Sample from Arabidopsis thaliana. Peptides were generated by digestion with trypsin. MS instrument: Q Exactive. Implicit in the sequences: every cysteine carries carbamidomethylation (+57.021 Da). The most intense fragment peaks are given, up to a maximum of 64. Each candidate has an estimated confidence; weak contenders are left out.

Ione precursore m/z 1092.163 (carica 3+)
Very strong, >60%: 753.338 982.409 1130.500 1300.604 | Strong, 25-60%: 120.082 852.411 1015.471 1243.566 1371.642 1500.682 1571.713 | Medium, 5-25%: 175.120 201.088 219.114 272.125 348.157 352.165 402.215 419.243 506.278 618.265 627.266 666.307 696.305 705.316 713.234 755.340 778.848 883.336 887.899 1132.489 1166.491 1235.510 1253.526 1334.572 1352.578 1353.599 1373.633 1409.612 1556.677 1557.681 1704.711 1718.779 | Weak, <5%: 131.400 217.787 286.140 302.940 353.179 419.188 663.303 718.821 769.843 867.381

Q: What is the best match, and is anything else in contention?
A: VGICGEHGGDPSSVGFFAEAGLDYVSCSPFR
Est. probability: 0.99

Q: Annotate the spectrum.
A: 120.082 F immonium, 175.120 y(1)+, 201.088 int AE, 219.114 int FA, 272.125 int PSS, 286.140 int GLD, 348.157 int FAE, 352.165 int GFF, 402.215 y(3)-NH3+, 419.243 y(3)+, 506.278 y(4)+, 618.265 b(13)-H2O++, 627.266 b(13)++, 666.307 y(5)+, 696.305 b(15)-H2O++, 705.316 b(15)++, 753.338 b(7)+, 769.843 b(16)-H2O++, 778.848 b(16)++, 852.411 y(7)+, 867.381 b(9)+, 887.899 b(18)++, 982.409 b(10)+, 1015.471 y(8)+, 1130.500 y(9)+, 1166.491 b(12)+, 1235.510 b(13)-H2O+, 1243.566 y(10)+, 1253.526 b(13)+, 1300.604 y(11)+, 1334.572 b(14)-H2O+, 1352.578 b(14)+, 1371.642 y(12)+, 1409.612 b(15)+, 1500.682 y(13)+, 1556.677 b(16)+, 1557.681 b(16)+ 13C, 1571.713 y(14)+, 1718.779 y(15)+

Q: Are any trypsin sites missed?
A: No.

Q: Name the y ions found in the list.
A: y1, y3, y4, y5, y7, y8, y9, y10, y11, y12, y13, y14 and y15.